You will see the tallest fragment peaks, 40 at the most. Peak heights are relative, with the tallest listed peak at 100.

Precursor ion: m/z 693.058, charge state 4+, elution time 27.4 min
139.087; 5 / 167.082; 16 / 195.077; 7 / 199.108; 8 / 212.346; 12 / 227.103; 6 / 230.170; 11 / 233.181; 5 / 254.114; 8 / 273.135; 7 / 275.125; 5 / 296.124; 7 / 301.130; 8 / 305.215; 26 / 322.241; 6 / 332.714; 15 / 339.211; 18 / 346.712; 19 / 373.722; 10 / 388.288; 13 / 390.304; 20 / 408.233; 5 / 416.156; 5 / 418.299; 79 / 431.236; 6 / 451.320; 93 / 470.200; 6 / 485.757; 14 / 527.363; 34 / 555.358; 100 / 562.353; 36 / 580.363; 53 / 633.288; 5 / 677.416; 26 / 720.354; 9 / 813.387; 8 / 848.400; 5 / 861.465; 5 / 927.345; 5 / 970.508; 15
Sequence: (tmtpro)-LHHYDERS(ph)DGESDS(ph)PEK(tmtpro) (fairly high)
Calculated mass: 2768.1977 Da | Matched intensity: 82% | Observed mass: 2768.203 Da
Peak annotations: y1 at 451.320; y2 at 580.363; y3 at 677.416; y3++ at 339.211; b1 at 418.299; b2 at 555.358; b3++ at 346.712; b5 at 970.508; b5++ at 485.757; y2-H2O at 562.353; y4-H3PO4++ at 373.722; y5-H3PO4 at 861.465; y5-H3PO4++ at 431.236; b9-H3PO4++ at 720.354; b11-H3PO4++ at 813.387; a1 at 390.304; a2 at 527.363; int. PE-CO at 199.108; int. PE at 227.103; int. HY-CO at 273.135; int. HH at 275.125; int. HY at 301.130; int. HYD at 416.156; tag ion at 305.215

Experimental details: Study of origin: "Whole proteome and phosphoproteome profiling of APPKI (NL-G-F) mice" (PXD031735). Species of origin: Mus musculus. Brains lysed, digested, labeled with 16 TMT tags and pooled; basic pH RP fractionation, 95% phosphopeptide enrichment and 5% whole proteome; nano-LC 2.5 h (proteome) or 4 h (phospho) gradient on Q Exactive HF. Sample details: material: brain. Proteins were proteolysed with trypsin. MS/MS on Q Exactive HF, fragmentation by HCD.